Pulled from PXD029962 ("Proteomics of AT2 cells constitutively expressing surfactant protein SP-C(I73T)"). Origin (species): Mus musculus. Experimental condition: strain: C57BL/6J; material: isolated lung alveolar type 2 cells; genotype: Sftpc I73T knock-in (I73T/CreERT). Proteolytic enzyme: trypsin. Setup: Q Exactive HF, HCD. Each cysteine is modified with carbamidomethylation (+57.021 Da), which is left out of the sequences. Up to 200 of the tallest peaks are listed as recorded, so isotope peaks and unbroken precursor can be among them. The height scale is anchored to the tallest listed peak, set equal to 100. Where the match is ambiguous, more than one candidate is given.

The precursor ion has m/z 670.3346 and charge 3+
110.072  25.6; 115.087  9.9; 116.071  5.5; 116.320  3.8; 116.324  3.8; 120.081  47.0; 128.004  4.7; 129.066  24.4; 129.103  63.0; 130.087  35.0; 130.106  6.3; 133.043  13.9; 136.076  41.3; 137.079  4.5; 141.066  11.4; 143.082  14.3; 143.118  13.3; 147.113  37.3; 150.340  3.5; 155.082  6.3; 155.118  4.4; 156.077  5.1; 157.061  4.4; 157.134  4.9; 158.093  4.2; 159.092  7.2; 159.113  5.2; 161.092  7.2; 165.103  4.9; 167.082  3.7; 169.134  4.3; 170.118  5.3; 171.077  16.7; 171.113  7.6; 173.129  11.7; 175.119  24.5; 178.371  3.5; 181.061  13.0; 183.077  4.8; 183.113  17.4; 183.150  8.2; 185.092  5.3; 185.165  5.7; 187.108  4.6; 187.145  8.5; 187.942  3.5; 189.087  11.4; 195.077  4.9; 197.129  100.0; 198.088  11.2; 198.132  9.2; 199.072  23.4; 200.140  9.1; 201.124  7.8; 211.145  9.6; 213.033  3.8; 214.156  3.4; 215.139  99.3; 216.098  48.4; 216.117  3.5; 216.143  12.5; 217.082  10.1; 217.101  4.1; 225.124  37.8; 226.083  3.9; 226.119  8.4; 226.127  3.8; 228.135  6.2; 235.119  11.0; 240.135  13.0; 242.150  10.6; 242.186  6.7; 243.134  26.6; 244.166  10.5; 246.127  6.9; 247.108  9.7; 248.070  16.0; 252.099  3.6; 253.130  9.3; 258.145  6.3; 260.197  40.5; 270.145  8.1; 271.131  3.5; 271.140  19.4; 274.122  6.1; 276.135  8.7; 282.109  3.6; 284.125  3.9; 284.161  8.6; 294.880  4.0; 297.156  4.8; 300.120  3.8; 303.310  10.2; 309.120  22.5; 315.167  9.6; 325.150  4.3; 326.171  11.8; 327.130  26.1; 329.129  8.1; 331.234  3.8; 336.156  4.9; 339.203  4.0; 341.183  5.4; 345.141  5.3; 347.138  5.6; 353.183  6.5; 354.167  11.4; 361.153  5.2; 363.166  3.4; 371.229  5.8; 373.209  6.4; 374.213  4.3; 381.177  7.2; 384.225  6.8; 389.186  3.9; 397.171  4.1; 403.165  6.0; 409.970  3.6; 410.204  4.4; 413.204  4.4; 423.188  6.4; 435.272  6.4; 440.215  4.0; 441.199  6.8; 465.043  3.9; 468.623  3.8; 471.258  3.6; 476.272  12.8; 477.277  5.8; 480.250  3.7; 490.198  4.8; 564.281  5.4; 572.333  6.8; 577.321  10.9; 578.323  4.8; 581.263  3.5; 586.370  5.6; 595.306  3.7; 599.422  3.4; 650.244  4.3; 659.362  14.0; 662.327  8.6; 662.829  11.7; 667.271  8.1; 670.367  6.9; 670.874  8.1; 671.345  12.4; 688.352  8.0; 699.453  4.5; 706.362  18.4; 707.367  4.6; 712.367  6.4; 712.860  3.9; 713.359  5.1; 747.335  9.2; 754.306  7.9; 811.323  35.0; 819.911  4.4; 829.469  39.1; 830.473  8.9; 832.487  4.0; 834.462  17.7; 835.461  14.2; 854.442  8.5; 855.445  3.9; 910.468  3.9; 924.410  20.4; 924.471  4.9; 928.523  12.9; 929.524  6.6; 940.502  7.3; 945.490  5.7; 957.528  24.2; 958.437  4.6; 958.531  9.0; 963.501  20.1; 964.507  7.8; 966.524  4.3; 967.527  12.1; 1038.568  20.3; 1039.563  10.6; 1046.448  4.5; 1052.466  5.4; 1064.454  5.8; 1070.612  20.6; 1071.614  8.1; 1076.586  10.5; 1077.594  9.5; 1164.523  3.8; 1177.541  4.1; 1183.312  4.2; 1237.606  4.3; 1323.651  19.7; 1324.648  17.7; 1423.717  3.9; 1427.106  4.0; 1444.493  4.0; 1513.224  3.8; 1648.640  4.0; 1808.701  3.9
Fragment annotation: 129.103 -> y1-H2O, 130.087 -> y1-NH3, 130.106 -> y1-H2O iso1, 133.043 -> Imm-C(cam), 147.113 -> y1, 215.139 -> a2, 216.143 -> a2 iso1, 225.124 -> b2-H2O, 226.127 -> b2-H2O iso1, 242.186 -> y2-H2O, 243.134 -> b2, 260.197 -> y2, 297.156 -> int. SQV-H2O, 315.167 -> int. SQV, 327.130 -> int. ESQ-H2O, 329.129 -> int. VSC-H2O, 345.141 -> int. ESQ, 347.138 -> int. VSC, 354.167 -> b3-H2O, 361.153 -> int. SCL, 371.229 -> y3-H2O, 403.165 -> int. CLE, 441.199 -> b4-H2O, 476.272 -> y4, 477.277 -> y4 iso1, 490.198 -> int. SCLE, 577.321 -> y5, 578.323 -> y5 iso1, 662.327 -> y11 2+, 662.829 -> y11 2+ iso1, 688.352 -> y6-H2O, 706.362 -> y6, 707.367 -> y6 iso1, 834.462 -> y7, 835.461 -> y7 iso1, 945.490 -> y8-H2O, 963.501 -> y8, 964.507 -> y8 iso1, 1076.586 -> y9, 1077.594 -> y9 iso1, 1323.651 -> y11, 1324.648 -> y11 iso1
Match: ELESQVSCLEKETSELK (prob. 99%)
Precursor mass error: +7.4 ppm; Share of listed intensity explained: 32%; Backbone bonds with an ion: 10 of 16; Protein match: Ribosome-binding protein 1 (Rrbp1, Q99PL5); Observed mass: 2007.982 Da